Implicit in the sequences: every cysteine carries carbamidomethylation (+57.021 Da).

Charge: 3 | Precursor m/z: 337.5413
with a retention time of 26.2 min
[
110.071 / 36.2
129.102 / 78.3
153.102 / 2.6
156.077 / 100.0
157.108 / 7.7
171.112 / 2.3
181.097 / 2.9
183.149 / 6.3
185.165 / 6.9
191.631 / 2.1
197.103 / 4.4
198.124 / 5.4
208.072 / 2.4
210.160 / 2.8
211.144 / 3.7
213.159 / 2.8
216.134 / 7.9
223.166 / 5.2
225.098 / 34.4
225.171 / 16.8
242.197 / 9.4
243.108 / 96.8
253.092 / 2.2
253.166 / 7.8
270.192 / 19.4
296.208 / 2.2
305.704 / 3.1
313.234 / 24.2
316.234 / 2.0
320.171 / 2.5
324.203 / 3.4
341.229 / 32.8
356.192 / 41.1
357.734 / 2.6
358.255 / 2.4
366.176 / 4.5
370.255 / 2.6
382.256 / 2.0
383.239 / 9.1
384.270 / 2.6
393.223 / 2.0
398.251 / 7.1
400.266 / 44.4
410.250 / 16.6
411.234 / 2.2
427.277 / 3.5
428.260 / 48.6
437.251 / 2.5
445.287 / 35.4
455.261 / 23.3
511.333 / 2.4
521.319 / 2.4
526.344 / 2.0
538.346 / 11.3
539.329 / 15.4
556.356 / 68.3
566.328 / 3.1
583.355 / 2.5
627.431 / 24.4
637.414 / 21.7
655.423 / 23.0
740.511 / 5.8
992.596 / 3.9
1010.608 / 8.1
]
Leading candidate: RLASKVISH
Match probability: 0.99
Modifications: none; Chemical formula: C44H79N15O12; Calculated monoisotopic mass: 1009.6033 Da; Mass error: -1.2 ppm; Matched intensity: 76%; Bond coverage: 7 of 8; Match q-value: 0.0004; Measured neutral mass: 1009.602 Da; Stretches of unproven order: R1-L2
Marked peaks: imm. H 110.07, y1 156.08, internal-VI-CO 185.17, internal-SK-H2O 198.12, internal-VI 213.16, internal-SK 216.13, y2-H2O 225.10, a2 242.20, y2 243.11, b2-NH3 253.17, b2 270.19, a3 313.23, b3-NH3 324.20, b3 341.23, y3 356.19, a4 400.27, b4-H2O 410.25, b4-NH3 411.23, b4 428.26, y4-H2O 437.25, y4 455.26, b5-H2O 538.35, b5-NH3 539.33, b5 556.36, y5-NH3 566.33, y5 583.36, a6 627.43, b6-H2O 637.41, b6 655.42, prec 1010.61

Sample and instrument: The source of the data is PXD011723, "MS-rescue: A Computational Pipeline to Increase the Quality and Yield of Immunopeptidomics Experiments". Species sampled: Homo sapiens. The peptides under study were measured in the absence of a protease digestion step. MS instrument: Orbitrap Fusion Lumos.